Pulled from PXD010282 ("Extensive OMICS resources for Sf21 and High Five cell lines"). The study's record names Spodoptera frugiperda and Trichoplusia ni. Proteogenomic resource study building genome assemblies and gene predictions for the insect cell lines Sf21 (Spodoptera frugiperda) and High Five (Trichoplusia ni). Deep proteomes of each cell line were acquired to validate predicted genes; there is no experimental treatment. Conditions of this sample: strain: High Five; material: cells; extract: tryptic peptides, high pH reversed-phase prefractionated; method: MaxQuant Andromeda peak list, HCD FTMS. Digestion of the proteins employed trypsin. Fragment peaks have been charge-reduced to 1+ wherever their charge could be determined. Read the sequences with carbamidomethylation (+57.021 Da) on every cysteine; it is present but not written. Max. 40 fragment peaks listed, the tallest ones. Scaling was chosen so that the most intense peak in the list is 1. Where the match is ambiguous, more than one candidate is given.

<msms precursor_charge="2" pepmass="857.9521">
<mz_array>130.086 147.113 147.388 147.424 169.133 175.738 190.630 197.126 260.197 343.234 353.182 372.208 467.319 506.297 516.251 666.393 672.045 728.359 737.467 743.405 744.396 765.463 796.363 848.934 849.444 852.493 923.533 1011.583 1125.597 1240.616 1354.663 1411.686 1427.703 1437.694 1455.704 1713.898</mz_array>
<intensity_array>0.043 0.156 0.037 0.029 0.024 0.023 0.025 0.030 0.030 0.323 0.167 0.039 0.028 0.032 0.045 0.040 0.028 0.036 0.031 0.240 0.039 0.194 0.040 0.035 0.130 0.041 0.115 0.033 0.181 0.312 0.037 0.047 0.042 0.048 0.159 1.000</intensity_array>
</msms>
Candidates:
1. RGPELLVSASDDNTIK (99%)
Chemical formula: C72H123N21O27
Intensity explained: 50%
Bond coverage: 9 of 15
Precursor neutral mass: 1713.890 Da
Order not shown by the fragments: R1-L6, S10-D11
Fragment assignments: y3-18 343.23, b12 1240.62, b7 765.46, b11 1125.60, b14 1455.70, y1 147.11, parent-17^2 849.44, b9 923.53, b14-18 1437.69, y10-18^2 516.25, y1-17 130.09, b8 852.49, b6 666.39, b13 1354.66, b14^2 728.36, a7 737.47, y2 260.20